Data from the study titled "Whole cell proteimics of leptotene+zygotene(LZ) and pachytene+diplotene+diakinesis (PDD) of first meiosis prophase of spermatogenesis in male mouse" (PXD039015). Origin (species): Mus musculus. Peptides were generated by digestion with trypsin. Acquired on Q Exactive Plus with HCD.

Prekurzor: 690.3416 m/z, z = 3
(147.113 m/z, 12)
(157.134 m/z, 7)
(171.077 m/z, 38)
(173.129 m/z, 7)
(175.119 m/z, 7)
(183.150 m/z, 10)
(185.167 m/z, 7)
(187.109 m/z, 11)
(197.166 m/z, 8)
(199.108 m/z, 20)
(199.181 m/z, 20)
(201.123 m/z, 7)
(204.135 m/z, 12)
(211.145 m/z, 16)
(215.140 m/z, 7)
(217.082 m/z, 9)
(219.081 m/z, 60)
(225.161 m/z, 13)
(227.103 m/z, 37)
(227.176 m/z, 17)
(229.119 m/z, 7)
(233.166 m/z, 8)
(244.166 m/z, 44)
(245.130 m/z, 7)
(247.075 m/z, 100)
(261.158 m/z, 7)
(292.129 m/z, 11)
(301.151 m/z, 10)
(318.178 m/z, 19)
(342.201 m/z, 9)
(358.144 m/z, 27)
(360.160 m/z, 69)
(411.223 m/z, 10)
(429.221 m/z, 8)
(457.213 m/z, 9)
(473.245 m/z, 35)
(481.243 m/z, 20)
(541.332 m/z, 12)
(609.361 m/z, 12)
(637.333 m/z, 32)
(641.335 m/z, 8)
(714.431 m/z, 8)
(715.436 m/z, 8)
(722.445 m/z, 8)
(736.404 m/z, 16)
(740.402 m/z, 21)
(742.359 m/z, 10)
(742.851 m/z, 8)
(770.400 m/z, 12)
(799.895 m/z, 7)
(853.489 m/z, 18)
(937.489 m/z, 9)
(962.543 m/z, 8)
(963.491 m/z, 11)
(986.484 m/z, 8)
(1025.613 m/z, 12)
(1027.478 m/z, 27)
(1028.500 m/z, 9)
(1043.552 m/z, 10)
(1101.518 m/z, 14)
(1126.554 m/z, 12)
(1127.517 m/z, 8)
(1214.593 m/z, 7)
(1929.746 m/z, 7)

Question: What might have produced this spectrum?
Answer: DMIILPEMVGSM(ox)VGVYNGK
How sure: 0.90

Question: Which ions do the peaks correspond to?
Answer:
* 147.113 = y1
* 204.135 = y2
* 318.178 = y3
* 481.243 = y4
* 637.333 = y6
* 736.404 = y7
* 1126.554 = y11
* 742.359 = y14++
* 247.075 = b2
* 360.160 = b3
* 473.245 = b4
* 187.109 = y2-NH3
* 301.151 = y3-NH3
* 963.491 = y10-CH4SO
* 219.081 = a2
* 183.150 = LP-CO internal
* 199.108 = PE-CO internal
* 199.181 = II-CO internal
* 211.145 = LP internal
* 227.103 = PE internal
* 227.176 = II internal
* 358.144 = PEM internal
* 457.213 = PEMV internal
Probable second peptide in the scan: MPAEIVVLLDSEDNPSLPK [z=3] - y2 244.166, y5 541.332, b6 641.335, b7 740.402, b8 853.489, y9 986.484, y11 1214.593